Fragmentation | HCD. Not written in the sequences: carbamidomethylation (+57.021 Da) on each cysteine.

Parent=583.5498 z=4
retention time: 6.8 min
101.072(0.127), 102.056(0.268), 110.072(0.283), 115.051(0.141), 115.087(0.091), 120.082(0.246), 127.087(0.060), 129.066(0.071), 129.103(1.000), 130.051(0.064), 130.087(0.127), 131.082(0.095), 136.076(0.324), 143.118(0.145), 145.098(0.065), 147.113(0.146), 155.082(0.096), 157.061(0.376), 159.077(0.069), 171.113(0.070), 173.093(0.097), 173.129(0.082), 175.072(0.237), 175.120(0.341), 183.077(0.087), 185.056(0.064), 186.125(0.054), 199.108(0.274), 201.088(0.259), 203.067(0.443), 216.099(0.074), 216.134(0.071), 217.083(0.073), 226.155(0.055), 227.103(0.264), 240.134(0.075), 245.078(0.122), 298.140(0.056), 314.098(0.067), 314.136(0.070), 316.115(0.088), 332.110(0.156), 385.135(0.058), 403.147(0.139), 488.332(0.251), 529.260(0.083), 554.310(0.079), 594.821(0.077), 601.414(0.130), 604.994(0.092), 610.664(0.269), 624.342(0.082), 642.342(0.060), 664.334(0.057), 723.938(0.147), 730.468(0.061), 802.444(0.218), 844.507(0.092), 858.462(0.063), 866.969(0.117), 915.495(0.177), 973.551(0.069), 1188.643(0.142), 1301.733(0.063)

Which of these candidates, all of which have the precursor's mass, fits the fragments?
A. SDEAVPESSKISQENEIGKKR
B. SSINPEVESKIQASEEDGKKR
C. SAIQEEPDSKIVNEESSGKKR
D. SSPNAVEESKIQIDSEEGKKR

Candidate A, SDEAVPESSKISQENEIGKKR.

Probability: 99%
Ion assignments: Imm-Q 101.072 | Imm-E 102.056 | a2 175.072 | y1 175.120 | b2-18 185.056 | b2 203.067 | b3-18 314.098 | int PES 314.136 | int DEA 316.115 | b3 332.110 | b4-18 385.135 | b4 403.147 | y4 488.332 | int PESSK 529.260 | y10^2 594.821 | y5 601.414 | y16^3 610.664 | y6 730.468 | y14^2 802.444 | y7 844.507 | y15-17^2 858.462 | y15^2 866.969 | y16^2 915.495 | y8 973.551 | y10 1188.643 | y11 1301.733